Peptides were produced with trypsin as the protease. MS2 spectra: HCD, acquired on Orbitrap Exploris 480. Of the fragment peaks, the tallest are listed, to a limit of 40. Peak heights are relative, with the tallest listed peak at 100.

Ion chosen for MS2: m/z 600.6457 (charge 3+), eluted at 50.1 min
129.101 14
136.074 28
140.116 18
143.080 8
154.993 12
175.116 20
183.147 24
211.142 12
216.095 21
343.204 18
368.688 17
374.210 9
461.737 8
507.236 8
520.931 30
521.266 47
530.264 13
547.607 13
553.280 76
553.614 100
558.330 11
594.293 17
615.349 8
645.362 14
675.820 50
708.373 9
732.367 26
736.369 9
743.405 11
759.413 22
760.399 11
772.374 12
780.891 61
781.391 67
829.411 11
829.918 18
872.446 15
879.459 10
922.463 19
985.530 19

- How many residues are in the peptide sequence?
  Length: 17 residues.

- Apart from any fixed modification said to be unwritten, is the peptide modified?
  No modification to report.

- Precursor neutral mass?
  Taking the proton mass 1.00728 off the m/z and then multiplying by 3 gives 1798.915 Da.

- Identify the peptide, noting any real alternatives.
    AAPPLYGAHYNSSKPAR | very strong, 99%

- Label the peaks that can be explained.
  136.074,Y immonium
143.080,b(2)
175.116,y(1)
183.147,int PL-CO
211.142,int PL
343.204,y(3)
461.737,y(8)^2+
520.931,y(14)^3+
521.266,b(10)^2+
530.264,y(9)^2+
553.280,y(15)^3+
553.614,y(15)^3+ M+1
558.330,y(5)
594.293,y(11)^2+
645.362,y(6)
675.820,y(12)^2+
732.367,y(13)^2+
759.413,y(7)
772.374,y(14)-NH3^2+
780.891,y(14)^2+
781.391,y(14)^2+ M+1
829.411,y(15)^2+
829.918,y(15)^2+ M+1
922.463,y(8)